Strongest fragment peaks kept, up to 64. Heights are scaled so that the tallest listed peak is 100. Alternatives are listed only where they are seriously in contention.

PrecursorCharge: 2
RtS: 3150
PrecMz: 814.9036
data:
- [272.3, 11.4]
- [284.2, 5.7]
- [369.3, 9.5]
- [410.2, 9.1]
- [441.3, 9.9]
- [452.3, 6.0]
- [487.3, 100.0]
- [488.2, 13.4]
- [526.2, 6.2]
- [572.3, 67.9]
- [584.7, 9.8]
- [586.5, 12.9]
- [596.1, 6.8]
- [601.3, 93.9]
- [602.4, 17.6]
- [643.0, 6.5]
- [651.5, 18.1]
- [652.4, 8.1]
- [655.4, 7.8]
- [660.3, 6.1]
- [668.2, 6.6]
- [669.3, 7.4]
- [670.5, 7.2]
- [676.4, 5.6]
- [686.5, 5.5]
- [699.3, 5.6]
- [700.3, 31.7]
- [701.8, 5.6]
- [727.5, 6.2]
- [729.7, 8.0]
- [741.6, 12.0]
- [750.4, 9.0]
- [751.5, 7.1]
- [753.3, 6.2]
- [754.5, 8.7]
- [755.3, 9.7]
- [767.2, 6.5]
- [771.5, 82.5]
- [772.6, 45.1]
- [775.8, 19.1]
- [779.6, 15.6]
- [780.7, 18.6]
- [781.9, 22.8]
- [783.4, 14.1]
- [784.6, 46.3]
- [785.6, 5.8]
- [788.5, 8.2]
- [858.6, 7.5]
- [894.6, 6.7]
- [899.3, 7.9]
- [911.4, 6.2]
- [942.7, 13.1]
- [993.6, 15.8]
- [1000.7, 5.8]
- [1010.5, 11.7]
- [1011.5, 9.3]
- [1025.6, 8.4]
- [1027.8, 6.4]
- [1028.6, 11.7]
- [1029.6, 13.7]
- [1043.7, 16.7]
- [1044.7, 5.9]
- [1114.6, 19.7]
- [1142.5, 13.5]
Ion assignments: 487.3 is y5+ | 601.3 is y6+ | 700.3 is y7+ | 771.5 is y8+ | 942.7 is y9+ | 1043.7 is y10+ | 1114.6 is y11+ | 750.4 is y14++ | 586.5 is b5+ | 858.6 is b7+ | 1028.6 is b9+ | 1142.5 is b10+ | 753.3 is y8-H2O+ | 754.5 is y8-NH3+ | 1025.6 is y10-H2O+ | 369.3 is b3-H2O+ | 669.3 is b6-H2O+ | 911.4 is b8-H2O+ | 1010.5 is b9-H2O+ | 488.2 is y5+ M+1 | 602.4 is y6+ M+1 | 772.6 is y8+ M+1 | 1044.7 is y10+ M+1
Matches:
1. EEQQATK[Carbamyl]AVNPSAGR (0.90)
Molecular formula: C65H109N23O26 | Calculated mass: 1627.7914 Da | Precursor mass error: +0.8 ppm | Intensity explained: 53% | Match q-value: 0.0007 | Neutral mass: 1627.793 Da | Stretches of unproven order: E2-Q4, P11-R15

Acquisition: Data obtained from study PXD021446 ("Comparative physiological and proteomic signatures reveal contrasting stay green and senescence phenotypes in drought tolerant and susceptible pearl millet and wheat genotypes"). The study covers Triticum aestivum and [Pennisetum] glaucum subsp. monodii. Comparative physiological and proteomic study of drought stress responses in drought-tolerant and susceptible genotypes of pearl millet (843-22B, ICTP8203) and wheat (White Fife, TRI 5630). Roots, leaves and seeds were collected from well-watered control and drought-stressed plants with four biological replicates per condition to define stay-green and senescence proteome signatures. Experimental condition: extract: total protein, SDS-PAGE pre-fractionated, in-gel tryptic digest. The peptides come from proteins digested with trypsin. Fragmentation was carried out by CID, with LTQ Orbitrap Elite as the instrument. Fragments were measured at unit resolution, so match them within 0.5 m/z.